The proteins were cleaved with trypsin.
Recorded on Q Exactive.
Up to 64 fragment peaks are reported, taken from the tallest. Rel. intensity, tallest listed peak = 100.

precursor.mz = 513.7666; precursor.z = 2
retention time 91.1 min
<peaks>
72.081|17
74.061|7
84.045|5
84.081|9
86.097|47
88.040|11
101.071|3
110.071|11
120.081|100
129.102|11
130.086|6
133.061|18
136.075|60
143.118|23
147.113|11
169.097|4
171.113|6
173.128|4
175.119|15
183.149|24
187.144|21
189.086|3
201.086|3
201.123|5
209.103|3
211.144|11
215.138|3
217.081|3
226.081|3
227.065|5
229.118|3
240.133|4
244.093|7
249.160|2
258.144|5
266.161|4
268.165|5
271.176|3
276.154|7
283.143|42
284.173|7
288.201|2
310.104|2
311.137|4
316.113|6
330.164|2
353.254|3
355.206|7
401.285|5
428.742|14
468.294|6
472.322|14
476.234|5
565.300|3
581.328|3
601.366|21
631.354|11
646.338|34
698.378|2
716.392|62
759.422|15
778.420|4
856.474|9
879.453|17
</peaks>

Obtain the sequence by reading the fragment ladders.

Neutral mass 1025.519 Da (precursor m/z 513.7666, 2+).

We read the y series from the C-terminus, starting from water plus a proton (19.018):
y1 175.119: +156.101 = R
y2 288.201: +113.082 = L/I
y3 401.285: +113.084 = L/I
y4 472.322: +71.037 = A
y5 601.366: +129.044 = E
y6 716.392: +115.026 = D
y7 879.453: +163.061 = Y
MH+ exceeds the last y ion by 147.07, corresponding to F

FYDEALIR is the matched peptide, and its calculated mass is 1025.518 Da. These steps cannot tell L from I.

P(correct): 0.99
Fragment ions: E-H2O immonium at 84.05, L/I immonium at 86.10, D immonium at 88.04, F immonium at 120.08, Y immonium at 136.08, y1 at 175.12, int(EA) at 201.09, y2-NH3 at 271.18, a2 at 283.14, y2 at 288.20, b2 at 311.14, int(DEA) at 316.11, y3 at 401.29, y4 at 472.32, y5 at 601.37, y6-H2O at 698.38, y6 at 716.39, y7 at 879.45